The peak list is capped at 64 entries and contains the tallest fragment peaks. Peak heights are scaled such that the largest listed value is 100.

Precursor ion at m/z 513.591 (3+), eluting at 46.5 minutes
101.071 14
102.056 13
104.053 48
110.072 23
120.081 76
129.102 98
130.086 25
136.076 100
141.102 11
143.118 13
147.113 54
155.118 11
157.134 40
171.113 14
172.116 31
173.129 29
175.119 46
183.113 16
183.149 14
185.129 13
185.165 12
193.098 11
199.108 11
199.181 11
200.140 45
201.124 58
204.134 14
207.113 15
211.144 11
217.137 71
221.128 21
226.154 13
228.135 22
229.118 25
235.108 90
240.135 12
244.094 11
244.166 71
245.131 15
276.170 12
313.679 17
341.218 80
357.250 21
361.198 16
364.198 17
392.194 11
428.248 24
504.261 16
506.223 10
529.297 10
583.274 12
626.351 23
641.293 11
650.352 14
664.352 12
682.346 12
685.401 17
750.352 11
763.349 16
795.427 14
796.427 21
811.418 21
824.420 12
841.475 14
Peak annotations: 147.113 [y1 +K]; 244.166 [y2 +P]; 341.218 [y3 +P]; 171.113 [y3^2]; 428.248 [y4 +S]; 529.297 [y5 +T]; 626.351 [y6 +P]; 313.679 [y6^2]; 245.131 [b2 +MI]; 750.352 [b6]; 129.102 [y1-18]; 130.086 [y1-17]; 226.154 [y2-18]; 217.137 [a2]; 506.223 [int FKDD]; 104.053 [immonium M]; 120.081 [immonium F]; 136.076 [immonium Y]
Possible identities: {"MIFKDDYPTSPPK": 0.99}
Chemical formula: C71H107N15O21S | Intensity explained: 46% | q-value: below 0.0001 | Neutral mass: 1537.751 Da | Stretches of unproven order: M1-I2, F3-D6

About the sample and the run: organism=Drosophila melanogaster. Peptides were generated by digestion with trypsin. Instrument = Q Exactive; fragmentation = HCD.